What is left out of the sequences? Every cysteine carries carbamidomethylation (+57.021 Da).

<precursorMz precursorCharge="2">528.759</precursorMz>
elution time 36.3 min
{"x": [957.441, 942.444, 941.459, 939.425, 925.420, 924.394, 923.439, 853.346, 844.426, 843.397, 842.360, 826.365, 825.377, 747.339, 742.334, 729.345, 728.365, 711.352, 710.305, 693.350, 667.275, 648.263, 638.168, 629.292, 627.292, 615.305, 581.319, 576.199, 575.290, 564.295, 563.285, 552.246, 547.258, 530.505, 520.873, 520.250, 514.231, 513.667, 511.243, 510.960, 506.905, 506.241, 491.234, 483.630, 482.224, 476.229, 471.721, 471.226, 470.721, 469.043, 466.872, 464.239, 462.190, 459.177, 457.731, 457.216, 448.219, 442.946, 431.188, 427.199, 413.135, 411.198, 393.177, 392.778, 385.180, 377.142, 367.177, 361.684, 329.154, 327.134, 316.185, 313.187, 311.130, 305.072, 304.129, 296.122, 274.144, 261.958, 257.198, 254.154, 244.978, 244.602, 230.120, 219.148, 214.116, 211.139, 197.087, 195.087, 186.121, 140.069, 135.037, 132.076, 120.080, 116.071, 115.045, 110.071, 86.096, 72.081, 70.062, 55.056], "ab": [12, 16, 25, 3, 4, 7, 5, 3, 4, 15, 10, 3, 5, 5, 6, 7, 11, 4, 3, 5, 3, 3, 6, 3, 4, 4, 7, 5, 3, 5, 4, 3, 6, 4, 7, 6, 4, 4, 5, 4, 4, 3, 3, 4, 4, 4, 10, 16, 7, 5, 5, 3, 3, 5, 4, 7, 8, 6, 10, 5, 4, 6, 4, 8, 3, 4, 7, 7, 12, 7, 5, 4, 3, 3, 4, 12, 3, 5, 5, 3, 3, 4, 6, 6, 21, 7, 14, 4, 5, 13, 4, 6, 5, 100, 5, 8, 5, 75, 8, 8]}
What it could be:
- VNDFVAHGTP	99%
Modified residues: none
Elemental formula: C47H69N13O15
Monoisotopic mass: 1055.5036 Da
Share of listed intensity explained: 46%
Backbone bonds with an ion: 7 of 9
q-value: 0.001
Taxon: Haloferax mediterranei
Measured neutral mass: 1055.503 Da
Peptide ends: one end was not made by the enzyme
Peak identities: P immonium 70.062, V immonium 72.081, H immonium 110.071, y1 116.071, F immonium 120.080, a2 186.121, int HG 195.087, b2 214.116, y3 274.144, b3-H2O 311.130, int NDF 377.142, y4 411.198, y9-NH3++ 470.721, b9++ 471.226, precursor-NH3++ 520.250, y6-H2O 563.285, b5 575.290, b6-NH3 629.292, y7 728.365, y8-H2O 825.377, y8 843.397, b9-H2O 923.439, y9-H2O 939.425, b9 941.459, y9 957.441

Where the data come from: Derived from Haloferax mediterranei ATCC 33500. Conditions of this sample: strain: R-4 (ATCC 33500); material: membrane fraction (detergent micelles); genotype: wild type; treatment: anaerobic with 50 mM nitrate (denitrifying); time: 6 days anaerobic incubation; medium: 20% salt water with 0.5% yeast extract; extract: Triton X-100 solubilised membrane proteins; method: reversed-phase peptide LC, positive ESI QTOF, Auto MS/MS. The digest was prepared with trypsin. Frag. method: CID.